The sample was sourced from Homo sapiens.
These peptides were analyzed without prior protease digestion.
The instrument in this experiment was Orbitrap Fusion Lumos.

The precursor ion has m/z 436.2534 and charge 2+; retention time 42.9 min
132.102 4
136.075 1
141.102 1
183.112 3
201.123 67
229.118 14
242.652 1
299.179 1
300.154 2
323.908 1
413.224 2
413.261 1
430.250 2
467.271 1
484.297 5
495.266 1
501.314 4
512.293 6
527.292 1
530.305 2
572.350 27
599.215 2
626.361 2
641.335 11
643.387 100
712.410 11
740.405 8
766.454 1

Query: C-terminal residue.
L/I, leucine or isoleucine.

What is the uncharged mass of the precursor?
In daltons, 870.492, from (m/z − 1.00728) × 2.

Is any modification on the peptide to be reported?
No, there is none to report.

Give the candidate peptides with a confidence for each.
DLAARNVL, good / DIAARNVL, speculative
The I/L forms fit the peaks equally well.

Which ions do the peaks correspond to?
132.102: y1 | 201.123: a2 | 229.118: b2 | 300.154: b3 | 413.224: int(AARN) | 501.314: y4 | 527.292: b5 | 572.350: y5 | 626.361: y6-NH3 | 641.335: b6 | 643.387: y6 | 712.410: a7 | 740.405: b7